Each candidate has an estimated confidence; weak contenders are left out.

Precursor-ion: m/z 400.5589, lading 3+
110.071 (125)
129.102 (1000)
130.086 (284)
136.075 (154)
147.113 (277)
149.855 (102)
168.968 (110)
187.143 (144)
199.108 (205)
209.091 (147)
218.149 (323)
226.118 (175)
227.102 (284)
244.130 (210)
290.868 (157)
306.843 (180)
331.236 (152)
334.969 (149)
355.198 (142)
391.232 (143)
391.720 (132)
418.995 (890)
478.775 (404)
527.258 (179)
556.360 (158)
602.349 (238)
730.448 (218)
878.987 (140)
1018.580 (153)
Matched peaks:
  147.113 y1
  218.149 y2
  331.236 y3
  602.349 y6
  730.448 y7
  478.775 y9++
  244.130 b2
  129.102 y1-H2O
  130.086 y1-NH3
  226.118 b2-H2O
  227.102 b2-NH3
  355.198 internal PEK
Call: KDPEKGDVIAK
Estimated confidence: 99%
Calculated monoisotopic mass: 1198.6558 Da
Mass error: -0.7 ppm
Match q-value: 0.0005
Precursor neutral mass: 1198.655 Da

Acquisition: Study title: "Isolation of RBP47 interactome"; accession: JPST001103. The sample comes from Arabidopsis thaliana. Sample details: material: leaf; extract: anti-GFP immunoprecipitate, on-bead tryptic digest. Proteins were cut into peptides with trypsin. Run on LTQ Orbitrap.